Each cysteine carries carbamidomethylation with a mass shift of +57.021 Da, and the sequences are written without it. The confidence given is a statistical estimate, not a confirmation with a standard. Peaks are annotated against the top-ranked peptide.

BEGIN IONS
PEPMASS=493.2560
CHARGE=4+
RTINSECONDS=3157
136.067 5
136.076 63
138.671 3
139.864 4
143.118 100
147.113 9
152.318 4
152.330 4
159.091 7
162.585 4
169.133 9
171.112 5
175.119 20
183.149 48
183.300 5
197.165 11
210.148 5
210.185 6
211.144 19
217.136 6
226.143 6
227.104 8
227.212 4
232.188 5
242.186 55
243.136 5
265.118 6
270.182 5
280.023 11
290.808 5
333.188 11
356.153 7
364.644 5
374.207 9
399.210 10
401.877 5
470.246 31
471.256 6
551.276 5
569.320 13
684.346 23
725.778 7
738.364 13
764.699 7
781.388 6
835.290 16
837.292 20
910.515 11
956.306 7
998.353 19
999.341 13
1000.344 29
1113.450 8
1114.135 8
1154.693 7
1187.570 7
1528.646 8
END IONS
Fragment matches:
175.12 y1
399.21 y3
470.25 y4
569.32 y5
684.35 y6
910.52 y8
136.08 imm Y
What it could be: {"YGNPEELKELIDVAHSR": "90%"}
Modified residues: none
Molecular formula: C86H136N24O29
Matched intensity: 23%
Bond coverage: 6 of 16
Protein match: 1,4-alpha-glucan branching enzyme (RRG08_006256, A0AAE1D325)
Position in protein: 257-273
Measured neutral mass: 1968.995 Da
Stretches of unproven order: Y1-E9, H15-S16

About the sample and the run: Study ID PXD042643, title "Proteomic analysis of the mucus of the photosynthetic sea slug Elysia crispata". Source organism: Elysia crispata. Conditions of this sample: material: mucus; time: adult. Protease for the digest: trypsin. Peptides were fragmented with HCD and the spectra were recorded on Q Exactive.